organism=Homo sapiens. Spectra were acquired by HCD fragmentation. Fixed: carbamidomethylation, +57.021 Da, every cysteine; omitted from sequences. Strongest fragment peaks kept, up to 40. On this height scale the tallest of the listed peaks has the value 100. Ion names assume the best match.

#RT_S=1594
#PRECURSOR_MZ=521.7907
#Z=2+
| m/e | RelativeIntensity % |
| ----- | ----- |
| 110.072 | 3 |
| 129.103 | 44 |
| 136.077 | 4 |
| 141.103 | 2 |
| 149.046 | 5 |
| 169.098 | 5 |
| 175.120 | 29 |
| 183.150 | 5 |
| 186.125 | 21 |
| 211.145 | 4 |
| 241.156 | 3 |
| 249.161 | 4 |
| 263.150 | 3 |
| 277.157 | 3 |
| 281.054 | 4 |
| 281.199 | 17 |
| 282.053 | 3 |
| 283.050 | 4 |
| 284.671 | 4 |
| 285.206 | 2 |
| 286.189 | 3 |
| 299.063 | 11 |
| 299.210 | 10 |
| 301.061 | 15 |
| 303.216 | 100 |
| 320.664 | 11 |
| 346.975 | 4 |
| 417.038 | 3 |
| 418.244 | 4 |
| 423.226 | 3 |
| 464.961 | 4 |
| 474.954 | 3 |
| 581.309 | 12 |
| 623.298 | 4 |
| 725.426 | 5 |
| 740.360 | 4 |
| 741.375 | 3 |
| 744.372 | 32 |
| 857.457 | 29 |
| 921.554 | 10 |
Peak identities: 175.120 y1 +R | 303.216 y2 +K | 418.244 y3 +D | 581.309 y4 +Y | 744.372 y5 +Y | 857.457 y6 +L | 186.125 b2 +GK | 299.210 b3 +L | 740.360 b6 +YYD | 285.206 y2-H2O | 286.189 y2-NH3 | 169.098 b2-NH3 | 281.199 b3-H2O | 249.161 LY-CO internal | 277.157 LY internal | 136.077 immonium Y
Proposed peptide: GKLYYDKR
Probability correct: 99%
PTMs: none | Chemical formula: C48H75N13O13 | Share of listed intensity explained: 64% | Bonds covered: 6 of 7 | Protein's organism: Homo sapiens | Measured neutral mass: 1041.567 Da | Residues the ladder does not order: G1-K2